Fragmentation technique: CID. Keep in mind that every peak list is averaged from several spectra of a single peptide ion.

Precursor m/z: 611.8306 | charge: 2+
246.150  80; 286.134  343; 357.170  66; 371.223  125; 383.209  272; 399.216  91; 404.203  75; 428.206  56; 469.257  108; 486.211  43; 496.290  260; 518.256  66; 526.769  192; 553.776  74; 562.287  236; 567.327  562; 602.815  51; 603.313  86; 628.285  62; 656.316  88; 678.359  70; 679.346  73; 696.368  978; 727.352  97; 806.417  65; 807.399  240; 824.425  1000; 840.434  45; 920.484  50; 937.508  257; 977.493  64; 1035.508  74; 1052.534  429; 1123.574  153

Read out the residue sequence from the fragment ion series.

The precursor at m/z 611.8306 with charge 2+ has a neutral mass of 1221.647 Da.

The y-ion series, read from the C-terminus, with a start of 19.018 (water plus a proton):
y2 246.150: +227.132 = a gap that could be A + R, or L/I + N, or Q + V
y3 383.209: +137.059 = H
y4 496.290: +113.081 = L/I
y5 567.327: +71.037 = A
y6 696.368: +129.041 = E
y7 824.425: +128.057 = Q
y8 937.508: +113.083 = L/I
y9 1052.534: +115.026 = D
y10 1123.574: +71.040 = A
The whole peptide (MH+) lies 99.08 above the last y ion, matching V

b series, read from the N-terminus, beginning at a proton (1.007):
b? 286.134: +285.127 = a gap that could be E + R
b? 399.216: +113.082 = L/I
b? 656.316: +257.100 = a gap that could be A + W, or E + Q
b? 727.352: +71.036 = A
b? 840.434: +113.082 = L/I
b? 977.493: +137.059 = H
The last b ion falls 227.15 short of MH+ minus water, which corresponds to a gap that could be A + R, or K + V

Putting the steps together: VADLQEALH[227.132 Da]. This is not a full sequence. L stands for leucine or isoleucine, which have the same mass.

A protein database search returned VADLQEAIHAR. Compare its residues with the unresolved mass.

227.132 Da is AR, whose residues add up to 227.138.
The whole peptide comes to 1221.647 Da, against 1221.647 measured.

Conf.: near certain, 99%
Fragment ions: y2 = 246.150, b3 = 286.134, int. DLQ = 357.170, a4 = 371.223, y3 = 383.209, b4 = 399.216, y7-NH3²⁺ = 404.203, int. ADLQ = 428.206, y8²⁺ = 469.257, int. DLQE = 486.211, y4 = 496.290, y9-NH3²⁺ = 518.256, y9²⁺ = 526.769, y10-NH3²⁺ = 553.776, y10²⁺ = 562.287, y5 = 567.327, parent-H2O²⁺ = 602.815, parent-NH3²⁺ = 603.313, b6 = 656.316, y6-H2O = 678.359, y6-NH3 = 679.346, y6 = 696.368, b7 = 727.352, y7-H2O = 806.417, y7-NH3 = 807.399, y7 = 824.425, b8 = 840.434, y8-NH3 = 920.484, y8 = 937.508, b9 = 977.493, y9-NH3 = 1035.508, y9 = 1052.534, y10 = 1123.574